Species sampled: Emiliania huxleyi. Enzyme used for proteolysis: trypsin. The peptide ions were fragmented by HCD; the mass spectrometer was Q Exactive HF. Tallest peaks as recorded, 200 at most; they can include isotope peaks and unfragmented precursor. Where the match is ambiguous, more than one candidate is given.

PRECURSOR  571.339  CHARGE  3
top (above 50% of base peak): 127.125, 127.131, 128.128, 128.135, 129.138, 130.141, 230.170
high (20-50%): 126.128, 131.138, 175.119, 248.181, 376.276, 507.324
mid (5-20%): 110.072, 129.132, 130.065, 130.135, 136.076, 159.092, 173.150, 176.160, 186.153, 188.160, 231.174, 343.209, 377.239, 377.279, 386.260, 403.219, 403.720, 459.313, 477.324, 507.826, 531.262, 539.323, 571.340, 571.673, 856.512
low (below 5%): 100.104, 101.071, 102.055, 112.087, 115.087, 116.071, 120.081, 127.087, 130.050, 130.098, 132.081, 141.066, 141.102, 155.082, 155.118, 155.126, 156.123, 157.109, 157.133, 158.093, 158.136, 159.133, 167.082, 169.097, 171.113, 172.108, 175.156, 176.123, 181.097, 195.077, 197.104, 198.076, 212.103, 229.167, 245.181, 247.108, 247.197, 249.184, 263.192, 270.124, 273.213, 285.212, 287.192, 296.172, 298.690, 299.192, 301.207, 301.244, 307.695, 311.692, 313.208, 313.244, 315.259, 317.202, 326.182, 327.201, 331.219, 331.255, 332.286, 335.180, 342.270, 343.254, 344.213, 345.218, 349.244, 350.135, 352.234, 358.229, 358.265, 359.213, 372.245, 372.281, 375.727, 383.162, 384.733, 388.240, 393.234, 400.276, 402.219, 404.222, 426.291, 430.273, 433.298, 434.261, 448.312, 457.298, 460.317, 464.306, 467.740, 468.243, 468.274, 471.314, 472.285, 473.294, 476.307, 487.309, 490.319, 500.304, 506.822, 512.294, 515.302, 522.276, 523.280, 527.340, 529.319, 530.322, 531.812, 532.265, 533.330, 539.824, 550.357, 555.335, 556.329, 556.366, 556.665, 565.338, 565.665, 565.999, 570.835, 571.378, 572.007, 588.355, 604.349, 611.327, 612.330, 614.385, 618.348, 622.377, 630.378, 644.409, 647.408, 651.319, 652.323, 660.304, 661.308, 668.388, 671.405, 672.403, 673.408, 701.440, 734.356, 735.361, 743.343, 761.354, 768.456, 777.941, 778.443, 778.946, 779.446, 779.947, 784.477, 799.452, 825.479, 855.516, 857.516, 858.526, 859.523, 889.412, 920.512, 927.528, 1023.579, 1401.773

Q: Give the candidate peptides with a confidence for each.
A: (tmt)-FVGRPTGPGHTK(tmt)
Match confidence: 0.99

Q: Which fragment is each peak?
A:
376.28  y1+
477.32  y2+
614.39  y3+
307.70  y3++
671.41  y4+
768.46  y5+
384.73  y5++
825.48  y6+
1023.58  y8+
512.29  y8++
668.39  y11++
377.24  b1+
476.31  b2+
533.33  b3+
618.35  b10++
358.27  y1-H2O+
459.31  y2-H2O+
298.69  y3-H2O++
327.20  y4-H2O++
375.73  y5-H2O++
672.40  b4-NH3+
927.53  b7-NH3+
349.24  a1+
448.31  a2+
565.34  precursor-H2O+++
565.67  precursor-NH3+++
571.34  precursor+++
110.07  H immonium
112.09  R-NH3 immonium
120.08  F immonium
230.17  cleaved tag
126.13  reporter
127.13  reporter
127.13  reporter
128.13  reporter
128.14  reporter
129.13  reporter
129.14  reporter
130.14  reporter
130.14  reporter
131.14  reporter
231.17  cleaved tag iso1
299.19  y3-H2O++ iso1
377.28  y1+ iso1
460.32  y2-H2O+ iso1
566.00  precursor-NH3+++ iso1
571.67  precursor+++ iso1
572.01  precursor+++ iso2
673.41  b4-NH3+ iso1